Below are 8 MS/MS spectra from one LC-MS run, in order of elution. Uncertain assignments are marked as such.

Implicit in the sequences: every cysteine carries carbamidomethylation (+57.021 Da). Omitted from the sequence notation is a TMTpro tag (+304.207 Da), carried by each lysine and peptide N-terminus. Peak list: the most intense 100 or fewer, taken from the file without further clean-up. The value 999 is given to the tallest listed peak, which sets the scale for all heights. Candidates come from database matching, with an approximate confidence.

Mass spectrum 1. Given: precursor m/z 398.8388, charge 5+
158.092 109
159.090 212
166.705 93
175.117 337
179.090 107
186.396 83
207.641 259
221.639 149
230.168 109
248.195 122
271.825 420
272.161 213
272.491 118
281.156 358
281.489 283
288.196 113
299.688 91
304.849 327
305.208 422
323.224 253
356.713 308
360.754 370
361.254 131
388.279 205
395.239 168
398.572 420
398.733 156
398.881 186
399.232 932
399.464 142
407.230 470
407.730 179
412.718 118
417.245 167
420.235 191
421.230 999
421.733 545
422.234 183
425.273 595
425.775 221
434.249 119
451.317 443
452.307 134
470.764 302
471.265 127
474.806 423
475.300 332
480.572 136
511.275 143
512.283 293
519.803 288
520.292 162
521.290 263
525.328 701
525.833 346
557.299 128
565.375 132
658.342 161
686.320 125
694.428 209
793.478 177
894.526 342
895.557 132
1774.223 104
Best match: HRNEVTVELRK picked at isotope +1
Probability: 0.99
Other candidates: n/a
Annotated peaks: 221.639 -> b1²⁺; 281.156 -> b4³⁺; 281.489 -> b4³⁺ M+1; 299.688 -> b2²⁺; 356.713 -> b3²⁺; 360.754 -> y3²⁺; 361.254 -> y3²⁺ M+1; 395.239 -> parent-NH3⁵⁺; 399.232 -> int(ELR); 412.718 -> b4-NH3²⁺; 421.230 -> b4²⁺; 421.733 -> b4²⁺ M+1; 422.234 -> b4²⁺ M+2; 425.273 -> y4²⁺; 425.775 -> y4²⁺ M+1; 451.317 -> y1; 470.764 -> b5²⁺; 471.265 -> b5²⁺ M+1; 474.806 -> y5²⁺; 512.283 -> b6-H2O²⁺; 521.290 -> b6²⁺; 525.328 -> y6²⁺; 525.833 -> y6²⁺ M+1

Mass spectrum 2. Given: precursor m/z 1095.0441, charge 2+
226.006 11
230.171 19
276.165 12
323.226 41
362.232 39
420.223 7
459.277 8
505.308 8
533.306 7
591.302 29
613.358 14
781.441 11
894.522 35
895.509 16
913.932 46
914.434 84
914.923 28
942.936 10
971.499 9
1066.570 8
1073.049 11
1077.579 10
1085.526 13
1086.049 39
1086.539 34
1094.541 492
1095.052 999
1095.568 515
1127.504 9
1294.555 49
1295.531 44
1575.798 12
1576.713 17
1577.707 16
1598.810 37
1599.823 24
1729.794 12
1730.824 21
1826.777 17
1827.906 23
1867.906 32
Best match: GPPGPALPATMNNSSSETR picked at isotope +1
Probability: 0.90
Other candidates: n/a
Annotated peaks: 276.165 -> y2; 362.232 -> b1; 420.223 -> int(PPGPA); 459.277 -> b2; 533.306 -> int(PPGPAL); 613.358 -> b4; 781.441 -> b6; 894.522 -> b7; 913.932 -> y18²⁺; 914.434 -> y18²⁺ M+1; 1085.526 -> parent-H2O²⁺; 1086.049 -> parent-NH3²⁺; 1094.541 -> parent²⁺; 1095.052 -> parent²⁺ M+1; 1294.555 -> y12; 1729.794 -> y17

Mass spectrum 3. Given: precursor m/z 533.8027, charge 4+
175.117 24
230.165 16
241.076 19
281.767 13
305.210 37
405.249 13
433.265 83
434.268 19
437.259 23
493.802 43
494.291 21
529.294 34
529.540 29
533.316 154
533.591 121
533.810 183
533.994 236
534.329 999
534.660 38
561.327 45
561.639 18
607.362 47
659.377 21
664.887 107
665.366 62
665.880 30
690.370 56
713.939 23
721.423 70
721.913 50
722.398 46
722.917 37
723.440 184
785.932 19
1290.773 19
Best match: QQELDNLLHEKR picked at isotope +1
Probability: 0.98
Other candidates: n/a
Annotated peaks: 175.117 -> y1; 305.210 -> whole tag; 405.249 -> y7³⁺; 433.265 -> b1; 434.268 -> b1 M+1; 437.259 -> y4²⁺; 493.802 -> y5²⁺; 529.294 -> parent-NH3⁴⁺; 529.540 -> parent-NH3⁴⁺ M+1; 561.327 -> b2; 607.362 -> y7²⁺; 664.887 -> y8²⁺; 690.370 -> b3; 721.423 -> y9²⁺; 785.932 -> y10²⁺

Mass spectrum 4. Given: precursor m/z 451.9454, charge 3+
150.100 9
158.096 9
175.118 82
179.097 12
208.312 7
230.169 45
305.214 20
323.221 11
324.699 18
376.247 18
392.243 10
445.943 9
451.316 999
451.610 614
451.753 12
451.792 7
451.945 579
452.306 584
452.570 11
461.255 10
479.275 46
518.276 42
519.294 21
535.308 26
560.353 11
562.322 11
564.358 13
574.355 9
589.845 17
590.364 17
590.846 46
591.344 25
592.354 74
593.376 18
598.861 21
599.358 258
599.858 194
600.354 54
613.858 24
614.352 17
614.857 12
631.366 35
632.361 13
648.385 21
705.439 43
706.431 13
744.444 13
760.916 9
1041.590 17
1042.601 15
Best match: SSLLLGFRR picked at isotope +1
Probability: 0.99
Other candidates: n/a
Annotated peaks: 175.118 -> y1; 305.214 -> whole tag; 324.699 -> y5²⁺; 392.243 -> b1; 445.943 -> parent-NH3³⁺; 451.610 -> parent³⁺; 451.945 -> parent³⁺ M+1; 461.255 -> y3-NH3; 479.275 -> b2; 518.276 -> y4-NH3; 535.308 -> y4; 564.358 -> a3; 574.355 -> b3-H2O; 592.354 -> b3; 631.366 -> y5-NH3; 648.385 -> y5; 705.439 -> b4; 744.444 -> y6-NH3

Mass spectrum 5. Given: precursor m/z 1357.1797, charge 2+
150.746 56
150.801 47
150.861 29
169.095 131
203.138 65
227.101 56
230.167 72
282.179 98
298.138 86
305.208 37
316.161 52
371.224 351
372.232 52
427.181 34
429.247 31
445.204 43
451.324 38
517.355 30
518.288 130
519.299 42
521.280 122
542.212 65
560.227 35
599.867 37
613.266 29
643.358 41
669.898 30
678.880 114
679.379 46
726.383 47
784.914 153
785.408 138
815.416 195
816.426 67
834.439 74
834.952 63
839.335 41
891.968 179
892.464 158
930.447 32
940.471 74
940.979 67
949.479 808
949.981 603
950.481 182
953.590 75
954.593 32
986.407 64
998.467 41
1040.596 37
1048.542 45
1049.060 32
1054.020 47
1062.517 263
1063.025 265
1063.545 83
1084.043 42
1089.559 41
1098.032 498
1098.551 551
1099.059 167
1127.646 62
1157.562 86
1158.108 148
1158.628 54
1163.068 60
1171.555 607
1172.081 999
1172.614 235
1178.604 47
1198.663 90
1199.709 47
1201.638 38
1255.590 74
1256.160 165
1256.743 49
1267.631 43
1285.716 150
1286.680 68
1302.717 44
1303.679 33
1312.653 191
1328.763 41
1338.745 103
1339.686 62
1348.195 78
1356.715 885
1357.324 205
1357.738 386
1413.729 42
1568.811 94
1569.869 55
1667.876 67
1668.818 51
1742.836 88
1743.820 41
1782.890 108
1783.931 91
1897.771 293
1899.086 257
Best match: TDKSSASAPDVDDPEAFPALA picked at isotope +1
Probability: 0.99
Other candidates: n/a
Annotated peaks: 203.138 -> y2; 282.179 -> int(PAL); 298.138 -> int(PEA); 305.208 -> whole tag; 316.161 -> int(AFP); 371.224 -> y4; 429.247 -> int(FPAL); 445.204 -> int(PEAF); 518.288 -> y5; 521.280 -> b2; 784.914 -> b10²⁺; 815.416 -> y8; 816.426 -> y8 M+1; 834.439 -> b11²⁺; 891.968 -> b12²⁺; 892.464 -> b12²⁺ M+1; 930.447 -> y9; 940.471 -> b13-H2O²⁺; 940.979 -> b13-H2O²⁺ M+1; 949.479 -> b13²⁺; 949.981 -> b13²⁺ M+1; 950.481 -> b13²⁺ M+2; 953.590 -> b3; 954.593 -> b3 M+1; 1040.596 -> b4; 1054.020 -> b15-NH3²⁺; 1062.517 -> b15²⁺; 1063.025 -> b15²⁺ M+1; 1098.032 -> b16²⁺; 1127.646 -> b5; 1163.068 -> b17-NH3²⁺; 1171.555 -> b17²⁺; 1198.663 -> b6; 1255.590 -> b19²⁺; 1285.716 -> b7; 1303.679 -> b20-NH3²⁺; 1338.745 -> b8-H2O; 1348.195 -> parent-NH3²⁺; 1568.811 -> b10; 1667.876 -> b11; 1782.890 -> b12

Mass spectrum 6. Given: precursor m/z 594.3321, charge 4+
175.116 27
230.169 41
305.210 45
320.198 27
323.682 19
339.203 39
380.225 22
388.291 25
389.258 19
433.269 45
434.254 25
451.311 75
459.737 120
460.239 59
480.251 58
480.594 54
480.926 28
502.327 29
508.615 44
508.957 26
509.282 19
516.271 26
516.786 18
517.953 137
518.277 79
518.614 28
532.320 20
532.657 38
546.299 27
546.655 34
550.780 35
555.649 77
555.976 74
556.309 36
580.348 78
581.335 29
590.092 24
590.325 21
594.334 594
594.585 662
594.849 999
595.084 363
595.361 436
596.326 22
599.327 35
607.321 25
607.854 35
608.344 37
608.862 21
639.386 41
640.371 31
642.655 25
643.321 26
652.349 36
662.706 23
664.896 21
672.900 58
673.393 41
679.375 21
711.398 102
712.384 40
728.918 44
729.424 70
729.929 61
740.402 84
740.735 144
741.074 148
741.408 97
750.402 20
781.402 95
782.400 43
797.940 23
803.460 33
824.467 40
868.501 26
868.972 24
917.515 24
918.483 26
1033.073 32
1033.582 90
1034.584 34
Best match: QYADKLEFMHILTR picked at isotope +1
Probability: 0.65
Other candidates: n/a
Annotated peaks: 175.116 -> y1; 305.210 -> whole tag; 320.198 -> y5²⁺; 389.258 -> y3; 433.269 -> b1; 502.327 -> y4; 596.326 -> b2; 599.327 -> b5-NH3²⁺; 607.854 -> b5²⁺; 639.386 -> y5; 728.918 -> b7²⁺; 729.424 -> b7²⁺ M+1; 729.929 -> b7²⁺ M+2; 917.515 -> y7

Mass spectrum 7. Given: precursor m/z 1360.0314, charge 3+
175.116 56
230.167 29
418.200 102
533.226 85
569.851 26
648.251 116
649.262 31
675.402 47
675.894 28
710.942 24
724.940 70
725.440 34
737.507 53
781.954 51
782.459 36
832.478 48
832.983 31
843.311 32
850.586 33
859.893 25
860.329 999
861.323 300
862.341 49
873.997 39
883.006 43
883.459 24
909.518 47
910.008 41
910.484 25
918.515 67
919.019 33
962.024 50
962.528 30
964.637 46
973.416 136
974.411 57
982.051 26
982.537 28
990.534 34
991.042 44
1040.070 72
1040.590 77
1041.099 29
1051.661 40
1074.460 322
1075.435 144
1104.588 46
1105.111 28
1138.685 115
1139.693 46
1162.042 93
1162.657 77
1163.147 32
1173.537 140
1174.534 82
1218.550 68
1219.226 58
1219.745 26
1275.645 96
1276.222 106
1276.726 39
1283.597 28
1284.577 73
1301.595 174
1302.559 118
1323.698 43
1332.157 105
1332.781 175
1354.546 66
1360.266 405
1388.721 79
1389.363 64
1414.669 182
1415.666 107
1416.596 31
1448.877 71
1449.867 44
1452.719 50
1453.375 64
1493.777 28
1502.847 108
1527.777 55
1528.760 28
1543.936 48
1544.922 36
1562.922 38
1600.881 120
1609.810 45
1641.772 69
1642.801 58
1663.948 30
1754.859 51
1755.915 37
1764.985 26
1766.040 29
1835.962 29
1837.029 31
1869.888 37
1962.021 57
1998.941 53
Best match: KINSSPNVNTTASGVEDLNIIQVTIPDDDNER picked at isotope +1
Probability: 0.99
Other candidates: n/a
Annotated peaks: 175.116 -> y1; 418.200 -> y3; 533.226 -> y4; 569.851 -> b5²⁺; 648.251 -> y5; 675.402 -> b7²⁺; 724.940 -> b8²⁺; 725.440 -> b8²⁺ M+1; 737.507 -> b1; 781.954 -> b9²⁺; 782.459 -> b9²⁺ M+1; 832.478 -> b10²⁺; 832.983 -> b10²⁺ M+1; 843.311 -> y7-NH3; 850.586 -> b2; 860.329 -> y7; 873.997 -> b11-H2O²⁺; 883.006 -> b11²⁺; 909.518 -> b12-H2O²⁺; 910.008 -> b12-NH3²⁺; 918.515 -> b12²⁺; 919.019 -> b12²⁺ M+1; 962.024 -> b13²⁺; 962.528 -> b13²⁺ M+1; 964.637 -> b3; 973.416 -> y8; 974.411 -> y8 M+1; 990.534 -> b14²⁺; 991.042 -> b14²⁺ M+1; 1040.070 -> b15²⁺; 1051.661 -> b4; 1074.460 -> y9; 1104.588 -> b16²⁺; 1138.685 -> b5; 1139.693 -> b5 M+1; 1173.537 -> y10; 1174.534 -> y10 M+1; 1283.597 -> y11-H2O; 1284.577 -> y11-NH3; 1301.595 -> y11; 1323.698 -> b20-NH3²⁺; 1332.781 -> b7-NH3; 1414.669 -> y12; 1415.666 -> y12 M+1; 1448.877 -> b8; 1493.777 -> b23-NH3²⁺; 1527.777 -> y13; 1562.922 -> b9; 1600.881 -> b25-NH3²⁺; 1641.772 -> y14; 1663.948 -> b10; 1754.859 -> y15; 1764.985 -> b11; 1869.888 -> y16; 1998.941 -> y17

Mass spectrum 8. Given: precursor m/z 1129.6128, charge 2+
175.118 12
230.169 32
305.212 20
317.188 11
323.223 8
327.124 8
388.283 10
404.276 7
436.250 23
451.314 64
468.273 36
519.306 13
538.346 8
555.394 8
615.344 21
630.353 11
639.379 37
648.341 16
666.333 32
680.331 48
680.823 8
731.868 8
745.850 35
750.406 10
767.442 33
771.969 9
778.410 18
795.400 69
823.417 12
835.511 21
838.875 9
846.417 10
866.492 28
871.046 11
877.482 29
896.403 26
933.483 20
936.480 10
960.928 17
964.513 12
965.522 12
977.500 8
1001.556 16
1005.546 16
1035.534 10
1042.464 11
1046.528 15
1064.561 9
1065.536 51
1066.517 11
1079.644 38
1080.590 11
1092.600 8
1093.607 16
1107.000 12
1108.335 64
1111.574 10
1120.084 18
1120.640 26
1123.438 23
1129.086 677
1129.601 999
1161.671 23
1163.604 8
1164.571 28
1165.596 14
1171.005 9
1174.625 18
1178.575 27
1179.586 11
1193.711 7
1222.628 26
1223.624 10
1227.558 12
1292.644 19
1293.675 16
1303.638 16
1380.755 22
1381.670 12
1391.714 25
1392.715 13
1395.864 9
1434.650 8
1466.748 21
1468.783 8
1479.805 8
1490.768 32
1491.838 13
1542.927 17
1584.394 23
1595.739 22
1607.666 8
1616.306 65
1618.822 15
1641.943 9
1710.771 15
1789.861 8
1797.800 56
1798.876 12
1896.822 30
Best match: YFYVSAEQVVQGMK picked at isotope +1
Probability: 0.90
Other candidates: n/a
Annotated peaks: 305.212 -> whole tag; 451.314 -> y1; 468.273 -> b1; 615.344 -> b2; 639.379 -> y3; 750.406 -> a3; 767.442 -> y4; 778.410 -> b3; 866.492 -> y5; 877.482 -> b4; 964.513 -> b5; 965.522 -> b5 M+1; 1035.534 -> b6; 1120.084 -> parent-H2O²⁺; 1164.571 -> b7; 1292.644 -> b8; 1380.755 -> y10; 1391.714 -> b9; 1392.715 -> b9 M+1; 1479.805 -> y11; 1490.768 -> b10; 1618.822 -> b11; 1789.861 -> b13-NH3

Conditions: Organisms in this study: Homo sapiens and Bos taurus. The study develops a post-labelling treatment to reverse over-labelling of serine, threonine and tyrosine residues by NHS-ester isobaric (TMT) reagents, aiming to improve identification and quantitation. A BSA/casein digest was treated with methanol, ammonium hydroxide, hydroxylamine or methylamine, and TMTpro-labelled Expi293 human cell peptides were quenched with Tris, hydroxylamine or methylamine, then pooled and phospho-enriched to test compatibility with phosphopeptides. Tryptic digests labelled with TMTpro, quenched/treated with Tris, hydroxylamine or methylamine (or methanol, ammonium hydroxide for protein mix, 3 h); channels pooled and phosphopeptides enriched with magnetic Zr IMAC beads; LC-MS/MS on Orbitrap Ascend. Experimental condition: strain: Expi293; material: cell line tryptic peptides; treatment: Tris quench. Digestion was done with trypsin. These are HCD spectra acquired on Orbitrap Ascend.